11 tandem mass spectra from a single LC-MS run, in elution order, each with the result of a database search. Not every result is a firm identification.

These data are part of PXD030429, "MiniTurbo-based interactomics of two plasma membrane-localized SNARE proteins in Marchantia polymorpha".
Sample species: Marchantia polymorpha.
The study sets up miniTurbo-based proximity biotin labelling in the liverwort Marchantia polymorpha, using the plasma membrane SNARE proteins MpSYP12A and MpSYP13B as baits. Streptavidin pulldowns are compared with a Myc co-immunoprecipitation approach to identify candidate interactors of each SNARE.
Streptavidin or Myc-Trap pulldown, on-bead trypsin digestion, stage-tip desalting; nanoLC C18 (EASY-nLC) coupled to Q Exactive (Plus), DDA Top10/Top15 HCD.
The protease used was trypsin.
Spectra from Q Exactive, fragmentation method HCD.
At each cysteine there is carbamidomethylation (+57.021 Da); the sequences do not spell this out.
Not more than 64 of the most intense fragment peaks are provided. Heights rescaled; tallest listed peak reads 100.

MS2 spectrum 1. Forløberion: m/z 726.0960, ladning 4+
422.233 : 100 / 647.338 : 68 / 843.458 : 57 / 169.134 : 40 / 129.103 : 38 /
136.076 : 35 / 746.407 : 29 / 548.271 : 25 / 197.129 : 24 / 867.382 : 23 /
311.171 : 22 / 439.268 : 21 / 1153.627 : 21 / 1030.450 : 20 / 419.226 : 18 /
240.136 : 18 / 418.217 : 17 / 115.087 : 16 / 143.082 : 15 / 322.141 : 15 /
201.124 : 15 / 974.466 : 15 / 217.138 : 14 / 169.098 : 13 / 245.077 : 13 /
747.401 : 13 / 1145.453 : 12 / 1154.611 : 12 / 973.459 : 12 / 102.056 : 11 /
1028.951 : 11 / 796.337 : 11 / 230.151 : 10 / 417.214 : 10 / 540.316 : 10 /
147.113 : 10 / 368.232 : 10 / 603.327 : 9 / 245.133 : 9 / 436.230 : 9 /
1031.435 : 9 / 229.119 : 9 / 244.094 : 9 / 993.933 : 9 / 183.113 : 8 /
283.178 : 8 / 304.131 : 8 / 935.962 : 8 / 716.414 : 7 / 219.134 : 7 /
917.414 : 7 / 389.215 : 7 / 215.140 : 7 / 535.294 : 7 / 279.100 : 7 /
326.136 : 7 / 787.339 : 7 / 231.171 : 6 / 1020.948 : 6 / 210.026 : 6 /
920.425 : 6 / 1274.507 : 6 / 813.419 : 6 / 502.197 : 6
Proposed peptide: AALGCHDAAYDENETKPAAAPVVENGTK with an M+2 precursor
Confidence: strong, 85%
Alternative assignments: other [very weak, 15%]
Modifications: only the fixed ones
Bond coverage: 13 of 27
Peak identities:
  102.056 immonium E
  115.087 a2
  129.103 y1-H2O
  136.076 immonium Y
  143.082 b2
  147.113 y1
  169.098 internal PA
  169.134 internal PV-CO
  197.129 internal PV
  201.124 internal VE-CO
  229.119 internal VE
  230.151 y2-H2O
  240.136 internal PAA
  244.094 internal EN
  245.077 internal DE
  279.100 internal YD
  311.171 internal PAAA
  368.232 internal KPAA
  419.226 y4
  422.233 y8^2
  548.271 y5
  647.338 y6
  746.407 y7
  747.401 y15-H2O^2
  796.337 b8
  813.419 y16^2
  843.458 y8
  867.382 b9
  1028.951 b20^2
  1030.450 b10
  1145.453 b11
  1153.627 y12
  1274.507 b12

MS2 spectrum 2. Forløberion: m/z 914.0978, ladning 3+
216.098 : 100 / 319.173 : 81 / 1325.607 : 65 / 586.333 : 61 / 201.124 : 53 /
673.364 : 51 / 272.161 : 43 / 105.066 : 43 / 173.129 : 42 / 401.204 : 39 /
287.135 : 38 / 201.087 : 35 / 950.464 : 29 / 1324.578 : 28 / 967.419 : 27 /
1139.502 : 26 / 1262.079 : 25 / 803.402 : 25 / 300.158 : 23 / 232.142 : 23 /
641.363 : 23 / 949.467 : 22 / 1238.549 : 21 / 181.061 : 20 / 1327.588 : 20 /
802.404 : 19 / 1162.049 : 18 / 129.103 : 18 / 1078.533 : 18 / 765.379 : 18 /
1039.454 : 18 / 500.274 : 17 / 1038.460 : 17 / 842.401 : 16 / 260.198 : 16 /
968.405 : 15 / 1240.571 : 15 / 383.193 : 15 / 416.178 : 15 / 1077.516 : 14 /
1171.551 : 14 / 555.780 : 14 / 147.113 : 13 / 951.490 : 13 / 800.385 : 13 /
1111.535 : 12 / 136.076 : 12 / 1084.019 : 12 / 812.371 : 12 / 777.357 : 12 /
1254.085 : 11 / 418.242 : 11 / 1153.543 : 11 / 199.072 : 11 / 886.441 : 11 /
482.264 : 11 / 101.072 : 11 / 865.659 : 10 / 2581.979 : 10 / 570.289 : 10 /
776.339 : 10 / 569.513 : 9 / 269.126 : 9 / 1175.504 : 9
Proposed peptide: SQAETGEIKGHYLNATAGTCEEMLK with an M+2 precursor
Confidence: strong, 90%
Modifications: only the fixed ones
Bond coverage: 10 of 24
Protein's organism: Marchantia polymorpha
Peak identities:
  101.072 immonium Q
  129.103 y1-H2O
  136.076 immonium Y
  147.113 y1
  199.072 b2-NH3
  216.098 b2
  260.198 y2
  269.126 b3-H2O
  287.135 b3
  300.158 internal GEI
  401.204 internal TGEI
  416.178 b4
  800.385 b15^2
  842.401 b16-NH3^2
  886.441 b17^2
  967.419 y8
  1038.460 y9
  1039.454 y9 isotope
  1111.535 y20^2
  1139.502 y10
  1153.543 y21-NH3^2
  1162.049 y21^2
  1262.079 y23^2
  1324.578 y12

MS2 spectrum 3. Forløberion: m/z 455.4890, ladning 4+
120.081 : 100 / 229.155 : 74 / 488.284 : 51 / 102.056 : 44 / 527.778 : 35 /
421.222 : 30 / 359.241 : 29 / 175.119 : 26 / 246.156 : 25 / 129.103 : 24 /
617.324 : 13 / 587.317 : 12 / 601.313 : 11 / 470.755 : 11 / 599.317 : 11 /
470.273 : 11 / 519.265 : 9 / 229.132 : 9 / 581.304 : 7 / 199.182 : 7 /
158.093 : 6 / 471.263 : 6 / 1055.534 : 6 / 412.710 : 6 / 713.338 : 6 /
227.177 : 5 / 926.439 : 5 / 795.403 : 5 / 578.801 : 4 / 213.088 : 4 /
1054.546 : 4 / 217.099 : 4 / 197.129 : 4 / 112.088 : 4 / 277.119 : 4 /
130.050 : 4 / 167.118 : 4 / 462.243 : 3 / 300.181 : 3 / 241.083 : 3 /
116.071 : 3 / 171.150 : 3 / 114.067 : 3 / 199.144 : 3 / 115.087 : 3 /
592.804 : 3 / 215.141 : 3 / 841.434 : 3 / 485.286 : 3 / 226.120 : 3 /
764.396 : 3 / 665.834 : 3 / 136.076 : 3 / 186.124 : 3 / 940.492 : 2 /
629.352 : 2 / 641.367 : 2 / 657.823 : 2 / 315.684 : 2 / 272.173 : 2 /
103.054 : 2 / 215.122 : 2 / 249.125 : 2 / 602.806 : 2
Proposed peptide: KMNVRPDVNFEELAR with an M+1 precursor
Confidence: very strong, 99%
Modifications: none
Bond coverage: 9 of 14
Protein's organism: Marchantia polymorpha
Peak identities:
  102.056 immonium E
  112.088 immonium R-NH3
  120.081 immonium F
  158.093 y1-NH3
  175.119 y1
  213.088 internal PD
  229.132 y2-NH3
  246.156 y2
  249.125 internal FE-CO
  277.119 internal FE
  359.241 y3
  412.710 b7-NH3^2
  421.222 b7^2
  462.243 b8-NH3^2
  470.273 y4-H2O
  470.755 b8^2
  471.263 y4-NH3
  488.284 y4
  519.265 b9-NH3^2
  527.778 b9^2
  592.804 b10-NH3^2
  599.317 y5-H2O
  601.313 b10^2
  617.324 y5
  629.352 b5
  665.834 b11^2
  764.396 y6
  841.434 b7
  1054.546 b9

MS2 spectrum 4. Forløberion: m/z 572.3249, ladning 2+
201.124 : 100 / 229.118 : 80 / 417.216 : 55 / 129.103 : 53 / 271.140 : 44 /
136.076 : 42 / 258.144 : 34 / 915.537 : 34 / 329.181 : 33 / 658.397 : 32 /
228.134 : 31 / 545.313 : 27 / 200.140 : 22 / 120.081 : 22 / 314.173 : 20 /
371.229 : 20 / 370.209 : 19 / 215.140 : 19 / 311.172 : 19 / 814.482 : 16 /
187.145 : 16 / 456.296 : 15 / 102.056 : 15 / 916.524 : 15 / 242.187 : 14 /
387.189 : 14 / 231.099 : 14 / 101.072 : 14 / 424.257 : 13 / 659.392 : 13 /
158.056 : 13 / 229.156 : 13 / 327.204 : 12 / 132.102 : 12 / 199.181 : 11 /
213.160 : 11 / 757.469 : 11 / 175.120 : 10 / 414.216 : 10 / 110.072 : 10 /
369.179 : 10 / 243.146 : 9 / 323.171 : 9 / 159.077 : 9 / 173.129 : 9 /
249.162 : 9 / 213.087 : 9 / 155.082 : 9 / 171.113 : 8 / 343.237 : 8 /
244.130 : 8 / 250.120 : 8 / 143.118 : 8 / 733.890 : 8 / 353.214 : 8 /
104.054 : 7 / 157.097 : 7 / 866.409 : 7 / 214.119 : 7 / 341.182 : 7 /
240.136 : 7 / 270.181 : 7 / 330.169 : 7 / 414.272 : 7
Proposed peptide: VETGVIKPGML
Confidence: very strong, 99%
Modifications: none
Bond coverage: 7 of 10
Peak identities:
  102.056 immonium E
  104.054 immonium M
  132.102 y1
  201.124 a2
  229.118 b2
  240.136 internal TGV-H2O
  258.144 internal TGV
  270.181 internal GVI
  330.169 b3
  369.179 b4-H2O
  371.229 internal TGVI
  387.189 b4
  414.216 internal KPGM
  417.216 y4
  545.313 y5
  658.397 y6
  757.469 y7
  814.482 y8
  915.537 y9

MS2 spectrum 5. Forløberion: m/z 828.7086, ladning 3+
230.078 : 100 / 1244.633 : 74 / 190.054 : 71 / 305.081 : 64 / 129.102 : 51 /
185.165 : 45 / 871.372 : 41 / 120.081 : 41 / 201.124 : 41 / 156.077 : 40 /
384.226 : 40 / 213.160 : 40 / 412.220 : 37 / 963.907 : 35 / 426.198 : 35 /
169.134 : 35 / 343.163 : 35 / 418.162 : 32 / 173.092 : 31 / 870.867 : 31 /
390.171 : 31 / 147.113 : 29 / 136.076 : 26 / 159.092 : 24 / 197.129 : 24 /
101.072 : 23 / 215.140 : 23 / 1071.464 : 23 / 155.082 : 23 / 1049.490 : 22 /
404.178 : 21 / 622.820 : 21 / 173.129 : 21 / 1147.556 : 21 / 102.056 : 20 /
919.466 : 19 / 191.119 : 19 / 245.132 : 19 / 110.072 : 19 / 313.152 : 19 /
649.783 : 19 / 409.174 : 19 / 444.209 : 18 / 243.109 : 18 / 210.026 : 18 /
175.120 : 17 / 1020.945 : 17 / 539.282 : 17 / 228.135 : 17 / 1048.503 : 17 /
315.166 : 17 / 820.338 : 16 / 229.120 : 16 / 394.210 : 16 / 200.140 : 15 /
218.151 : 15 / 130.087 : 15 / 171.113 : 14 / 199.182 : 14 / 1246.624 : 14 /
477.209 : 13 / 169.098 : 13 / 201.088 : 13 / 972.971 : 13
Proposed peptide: DNLTLWTSDMQEDAGDDTKEAK with an M+1 precursor
Confidence: strong, 90%
Modifications: none
Bond coverage: 8 of 21
Protein's organism: Marchantia polymorpha
Peak identities:
  101.072 immonium Q
  102.056 immonium E
  129.102 y1-H2O
  130.087 y1-NH3
  147.113 y1
  159.092 immonium W
  200.140 y2-H2O
  201.124 y2-NH3
  218.151 y2
  230.078 b2
  315.166 a3
  343.163 b3
  426.198 b4-H2O
  444.209 b4
  539.282 b5-H2O
  820.338 y15^2
  870.867 y16^2
  871.372 y16^2 isotope
  963.907 y17^2

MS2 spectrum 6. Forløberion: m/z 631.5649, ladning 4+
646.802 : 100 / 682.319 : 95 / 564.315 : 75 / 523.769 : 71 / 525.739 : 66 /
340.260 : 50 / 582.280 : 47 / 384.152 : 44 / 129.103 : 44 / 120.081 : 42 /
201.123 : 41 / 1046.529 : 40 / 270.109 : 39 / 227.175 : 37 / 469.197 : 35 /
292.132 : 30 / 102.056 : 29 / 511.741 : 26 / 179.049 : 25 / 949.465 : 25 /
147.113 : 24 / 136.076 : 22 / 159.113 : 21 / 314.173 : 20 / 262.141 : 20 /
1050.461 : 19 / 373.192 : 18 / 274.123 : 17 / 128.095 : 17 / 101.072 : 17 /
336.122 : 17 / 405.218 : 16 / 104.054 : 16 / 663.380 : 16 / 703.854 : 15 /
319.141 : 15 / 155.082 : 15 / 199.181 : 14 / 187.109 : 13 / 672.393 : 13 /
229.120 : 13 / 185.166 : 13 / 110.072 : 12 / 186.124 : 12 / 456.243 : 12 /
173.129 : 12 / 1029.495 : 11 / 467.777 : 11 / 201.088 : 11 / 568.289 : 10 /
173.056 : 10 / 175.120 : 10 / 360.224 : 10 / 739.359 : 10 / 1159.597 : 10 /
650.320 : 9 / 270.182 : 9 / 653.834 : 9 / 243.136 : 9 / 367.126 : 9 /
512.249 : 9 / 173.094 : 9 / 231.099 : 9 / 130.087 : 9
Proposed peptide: SVEM[Oxidation]HHEALLEALPGDNVGFNVK with an M+1 precursor
Confidence: very strong, 98%
Modifications: oxidation on M4
Bond coverage: 12 of 22
Peak identities:
  102.056 immonium E
  104.054 immonium M
  110.072 immonium H
  120.081 immonium F
  129.103 y1-H2O
  130.087 y1-NH3
  147.113 y1
  155.082 internal PG
  159.113 a2
  173.056 internal GD
  173.094 internal EA-CO
  187.109 b2
  199.181 internal LL-CO
  201.088 internal EA
  201.123 internal VE-CO
  227.175 internal LL
  229.120 internal VE
  243.136 internal LE
  270.109 internal PGD
  314.173 internal EAL
  319.141 internal GFN
  360.224 y3
  384.152 internal PGDN
  469.197 b8^2
  523.769 y10^2
  525.739 b9^2
  564.315 y5
  582.280 b10^2
  646.802 b11^2
  663.380 y6
  682.319 b12^2
  949.465 y9
  1029.495 y10-NH3
  1046.529 y10
  1050.461 b9
  1159.597 y11

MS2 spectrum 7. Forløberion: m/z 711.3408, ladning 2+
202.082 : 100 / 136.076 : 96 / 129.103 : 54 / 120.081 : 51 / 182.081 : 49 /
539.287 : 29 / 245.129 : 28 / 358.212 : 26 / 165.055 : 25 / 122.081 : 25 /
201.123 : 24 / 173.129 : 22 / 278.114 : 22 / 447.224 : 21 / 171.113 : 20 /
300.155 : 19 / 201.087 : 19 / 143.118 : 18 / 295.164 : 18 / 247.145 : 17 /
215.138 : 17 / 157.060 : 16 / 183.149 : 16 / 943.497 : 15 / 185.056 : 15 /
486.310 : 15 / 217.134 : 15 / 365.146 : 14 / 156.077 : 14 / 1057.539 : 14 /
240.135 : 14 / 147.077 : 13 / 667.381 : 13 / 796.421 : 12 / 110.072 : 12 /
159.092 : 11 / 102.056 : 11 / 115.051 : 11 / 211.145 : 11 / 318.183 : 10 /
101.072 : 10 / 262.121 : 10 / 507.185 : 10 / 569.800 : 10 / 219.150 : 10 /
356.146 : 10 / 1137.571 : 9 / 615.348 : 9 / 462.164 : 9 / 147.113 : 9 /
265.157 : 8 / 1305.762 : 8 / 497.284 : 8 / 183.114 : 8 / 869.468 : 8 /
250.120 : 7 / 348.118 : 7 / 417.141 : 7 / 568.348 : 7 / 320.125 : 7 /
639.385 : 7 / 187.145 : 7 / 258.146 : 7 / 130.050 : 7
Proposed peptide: SNYNFEKPFLY
Confidence: very strong, 99%
Modifications: none
Bond coverage: 8 of 10
Protein's organism: Marchantia polymorpha
Peak identities:
  102.056 immonium E
  120.081 immonium F
  136.076 immonium Y
  182.081 y1
  185.056 b2-NH3
  202.082 b2
  295.164 y2
  348.118 b3-NH3
  358.212 internal PFL
  365.146 b3
  462.164 b4-NH3
  486.310 internal KPFL
  539.287 y4
  667.381 y5
  796.421 y6
  943.497 y7
  1057.539 y8

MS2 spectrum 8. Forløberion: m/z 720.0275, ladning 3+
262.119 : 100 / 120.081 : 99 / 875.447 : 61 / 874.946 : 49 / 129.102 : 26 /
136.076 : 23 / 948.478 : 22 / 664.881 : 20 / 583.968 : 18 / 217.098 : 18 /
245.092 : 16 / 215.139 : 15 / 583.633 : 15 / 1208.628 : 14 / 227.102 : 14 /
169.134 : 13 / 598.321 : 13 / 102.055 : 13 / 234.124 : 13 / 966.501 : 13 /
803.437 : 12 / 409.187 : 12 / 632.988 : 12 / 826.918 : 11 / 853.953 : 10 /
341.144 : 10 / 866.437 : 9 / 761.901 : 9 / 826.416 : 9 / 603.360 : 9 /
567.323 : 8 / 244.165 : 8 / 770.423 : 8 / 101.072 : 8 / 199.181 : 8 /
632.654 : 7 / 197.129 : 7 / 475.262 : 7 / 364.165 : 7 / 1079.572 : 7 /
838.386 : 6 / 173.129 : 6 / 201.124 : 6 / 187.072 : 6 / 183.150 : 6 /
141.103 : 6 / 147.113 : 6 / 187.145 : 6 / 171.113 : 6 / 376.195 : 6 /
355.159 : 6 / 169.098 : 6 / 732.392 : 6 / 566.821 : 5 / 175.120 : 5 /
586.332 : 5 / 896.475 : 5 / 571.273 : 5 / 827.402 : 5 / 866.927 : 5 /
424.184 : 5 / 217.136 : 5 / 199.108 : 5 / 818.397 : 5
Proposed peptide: FNFPENTVELYAEKVNSR with an M+1 precursor
Confidence: very strong, 99%
Modifications: none
Bond coverage: 12 of 17
Peak identities:
  102.055 immonium E
  120.081 immonium F
  136.076 immonium Y
  173.129 internal TV-CO
  175.120 y1
  199.108 internal PE-CO
  201.124 internal TV
  227.102 internal PE
  234.124 a2
  245.092 b2-NH3
  262.119 b2
  341.144 internal PEN
  376.195 y3
  409.187 b3
  475.262 y4
  583.633 y15^3
  583.968 y15^3 isotope
  586.332 y5-NH3
  603.360 y5
  632.654 y16^3
  632.988 y16^3 isotope
  732.392 y6
  761.901 y13^2
  803.437 y7
  826.416 y14^2
  826.918 y14^2 isotope
  866.437 y15-NH3^2
  874.946 y15^2
  875.447 y15^2 isotope
  966.501 y8
  1208.628 y10

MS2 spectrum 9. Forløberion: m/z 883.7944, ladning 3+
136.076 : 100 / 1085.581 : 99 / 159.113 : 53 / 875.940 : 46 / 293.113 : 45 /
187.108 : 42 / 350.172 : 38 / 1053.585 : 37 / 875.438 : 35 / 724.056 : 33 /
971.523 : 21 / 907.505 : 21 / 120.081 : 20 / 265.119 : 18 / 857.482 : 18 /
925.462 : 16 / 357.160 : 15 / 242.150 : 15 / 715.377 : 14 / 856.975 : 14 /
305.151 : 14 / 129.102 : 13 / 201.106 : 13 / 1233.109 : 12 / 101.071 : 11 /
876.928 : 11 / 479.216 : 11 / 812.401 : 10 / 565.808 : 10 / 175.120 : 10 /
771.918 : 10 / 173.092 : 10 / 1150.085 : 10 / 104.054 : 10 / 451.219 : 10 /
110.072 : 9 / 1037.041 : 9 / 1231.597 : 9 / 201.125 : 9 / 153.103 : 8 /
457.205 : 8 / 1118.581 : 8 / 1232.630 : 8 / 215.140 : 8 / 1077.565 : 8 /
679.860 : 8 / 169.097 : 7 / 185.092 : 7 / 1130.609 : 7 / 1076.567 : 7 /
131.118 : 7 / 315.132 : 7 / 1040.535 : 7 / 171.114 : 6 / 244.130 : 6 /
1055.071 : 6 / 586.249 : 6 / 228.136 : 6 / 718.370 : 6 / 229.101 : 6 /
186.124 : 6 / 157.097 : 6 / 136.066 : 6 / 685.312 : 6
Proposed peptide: SVYEPMQTGLIAIDSM[Oxidation]IPIGRGQR with an M+1 precursor
Confidence: very strong, 99%
Modifications: oxidation on M16
Bond coverage: 12 of 23
Protein's organism: Marchantia polymorpha
Peak identities:
  101.071 immonium Q
  104.054 immonium M
  136.076 immonium Y
  159.113 a2
  169.097 b2-H2O
  171.114 internal GL
  175.120 y1
  187.108 b2
  201.106 internal PM-CO
  229.101 internal PM
  265.119 internal YE-CO
  293.113 internal YE
  350.172 b3
  357.160 internal PMQ
  451.219 a4
  479.216 b4
  565.808 y10^2
  679.860 y12^2
  715.377 y13^2
  771.918 y14^2
  856.975 y16^2
  857.482 y16^2 isotope
  907.505 y17^2
  971.523 y18^2
  1037.041 y19^2
  1076.567 y20-H2O^2
  1085.581 y20^2
  1130.609 y10
  1150.085 y21^2

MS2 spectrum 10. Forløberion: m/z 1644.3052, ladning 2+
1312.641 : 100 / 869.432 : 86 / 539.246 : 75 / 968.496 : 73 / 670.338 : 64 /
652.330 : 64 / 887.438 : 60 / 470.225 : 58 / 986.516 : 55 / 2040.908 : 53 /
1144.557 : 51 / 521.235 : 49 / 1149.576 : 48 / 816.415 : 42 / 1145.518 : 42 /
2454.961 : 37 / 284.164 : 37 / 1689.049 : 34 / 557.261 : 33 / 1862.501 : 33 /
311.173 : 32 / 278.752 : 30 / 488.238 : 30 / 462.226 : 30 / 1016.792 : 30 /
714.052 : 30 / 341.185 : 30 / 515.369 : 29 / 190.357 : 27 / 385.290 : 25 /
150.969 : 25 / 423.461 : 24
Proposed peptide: EGSITSIQAVYVPADDLTDPAPATTFAHLDAT
Confidence: weak, 60%
Alternative assignments: other [weak, 40%]
Peak identities:
  470.225 b5-H2O
  488.238 b5
  557.261 b6-H2O
  670.338 b7-H2O
  816.415 b8
  869.432 b9-H2O
  887.438 b9
  968.496 b10-H2O
  986.516 b10
  1144.557 y11
  1149.576 b11
  1312.641 y13

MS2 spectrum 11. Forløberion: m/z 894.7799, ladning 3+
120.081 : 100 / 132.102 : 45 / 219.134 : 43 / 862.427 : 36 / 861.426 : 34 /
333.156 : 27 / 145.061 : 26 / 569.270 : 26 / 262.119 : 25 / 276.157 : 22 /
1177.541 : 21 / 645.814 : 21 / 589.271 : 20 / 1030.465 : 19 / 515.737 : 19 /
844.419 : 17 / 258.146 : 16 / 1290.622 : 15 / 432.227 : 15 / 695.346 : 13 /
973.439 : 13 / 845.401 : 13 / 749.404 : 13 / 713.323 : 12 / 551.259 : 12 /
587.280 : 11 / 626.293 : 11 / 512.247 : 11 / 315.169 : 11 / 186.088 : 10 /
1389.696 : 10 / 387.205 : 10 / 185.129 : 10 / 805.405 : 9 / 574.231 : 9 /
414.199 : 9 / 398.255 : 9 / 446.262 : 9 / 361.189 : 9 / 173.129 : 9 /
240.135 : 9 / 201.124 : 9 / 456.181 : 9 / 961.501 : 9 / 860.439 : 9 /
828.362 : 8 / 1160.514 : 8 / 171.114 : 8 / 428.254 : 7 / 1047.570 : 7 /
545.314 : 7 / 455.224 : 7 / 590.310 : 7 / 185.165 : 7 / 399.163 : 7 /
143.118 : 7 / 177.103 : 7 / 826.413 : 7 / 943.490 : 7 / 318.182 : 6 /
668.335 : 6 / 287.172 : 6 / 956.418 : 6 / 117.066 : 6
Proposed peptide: LADNCTGLQGFLVFNAVGGGTGSGLGSL
Confidence: very strong, 99%
Modifications: only the fixed ones
Bond coverage: 16 of 27
Peak identities:
  117.066 internal GS-CO
  120.081 immonium F
  132.102 y1
  143.118 internal GL-CO
  145.061 internal GS
  171.114 internal GL
  185.129 b2
  186.088 internal QG
  201.124 y2-H2O
  219.134 y2
  258.146 y3-H2O
  262.119 internal FN
  276.157 y3
  315.169 internal GSGL
  318.182 internal GFL
  333.156 internal QGF
  361.189 internal VFN
  414.199 b4
  428.254 y5-H2O
  432.227 internal VFNA
  446.262 y5
  574.231 b5
  590.310 y7
  805.405 y10
  828.362 b8-NH3
  844.419 y11-H2O
  862.427 y11
  943.490 y12-H2O
  956.418 b9-NH3
  961.501 y12
  973.439 b9
  1030.465 b10
  1160.514 b11-NH3
  1177.541 b11
  1290.622 b12
  1389.696 b13